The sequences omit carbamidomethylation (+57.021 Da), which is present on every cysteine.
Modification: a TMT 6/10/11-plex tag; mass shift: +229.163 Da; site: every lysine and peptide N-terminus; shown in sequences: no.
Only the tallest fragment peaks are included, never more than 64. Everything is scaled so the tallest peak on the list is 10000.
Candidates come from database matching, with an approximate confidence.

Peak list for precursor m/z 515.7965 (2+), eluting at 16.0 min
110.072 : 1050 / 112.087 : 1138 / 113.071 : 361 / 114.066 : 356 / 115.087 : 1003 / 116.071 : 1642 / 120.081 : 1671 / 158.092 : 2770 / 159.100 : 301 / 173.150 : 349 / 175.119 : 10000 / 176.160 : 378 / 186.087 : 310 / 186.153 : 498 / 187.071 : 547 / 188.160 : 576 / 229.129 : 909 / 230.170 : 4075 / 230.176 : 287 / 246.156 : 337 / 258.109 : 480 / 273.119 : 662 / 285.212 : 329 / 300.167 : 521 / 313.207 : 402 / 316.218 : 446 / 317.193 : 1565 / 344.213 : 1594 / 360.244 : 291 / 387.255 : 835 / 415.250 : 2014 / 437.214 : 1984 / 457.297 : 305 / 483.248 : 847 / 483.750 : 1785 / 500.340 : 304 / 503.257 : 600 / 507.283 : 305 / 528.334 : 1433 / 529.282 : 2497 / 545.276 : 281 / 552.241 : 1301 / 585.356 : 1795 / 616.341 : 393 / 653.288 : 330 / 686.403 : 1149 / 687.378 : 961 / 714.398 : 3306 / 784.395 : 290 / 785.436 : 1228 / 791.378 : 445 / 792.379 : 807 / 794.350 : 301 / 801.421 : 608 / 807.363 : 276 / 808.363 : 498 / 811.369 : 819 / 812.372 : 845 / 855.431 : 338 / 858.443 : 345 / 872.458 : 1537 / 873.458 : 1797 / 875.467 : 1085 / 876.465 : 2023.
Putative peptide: NALGEAAR, probability 99%
Modified residues: only the fixed ones | Calculated monoisotopic mass: 1029.5770 Da | Mass error: +1.4 ppm | Intensity explained: 55% | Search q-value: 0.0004 | Protein's organism: Homo sapiens
Matched peaks: 112.087 -> imm. R-NH3; 158.092 -> y1-NH3; 175.119 -> y1; 187.071 -> int. GE; 229.129 -> y2-NH3; 230.170 -> intact tag; 246.156 -> y2; 258.109 -> int. GEA; 300.167 -> y3-NH3; 316.218 -> a1; 317.193 -> y3; 344.213 -> b1; 387.255 -> a2; 415.250 -> b2; 500.340 -> a3; 503.257 -> y5; 507.283 -> precursor-NH3++; 528.334 -> b3; 585.356 -> b4; 616.341 -> y6; 686.403 -> a5; 687.378 -> y7; 714.398 -> b5; 785.436 -> b6

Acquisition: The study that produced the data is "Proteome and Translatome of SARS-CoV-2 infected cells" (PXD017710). This sample is of Homo sapiens origin. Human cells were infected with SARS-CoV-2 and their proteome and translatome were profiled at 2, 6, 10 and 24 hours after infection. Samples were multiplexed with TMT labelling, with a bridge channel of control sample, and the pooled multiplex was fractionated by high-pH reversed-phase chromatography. Experimental condition: run type: fraction series; material: cells; fraction: 2. Digestion was done with trypsin. The peptide ions were fragmented by HCD; the mass spectrometer was Q Exactive HF.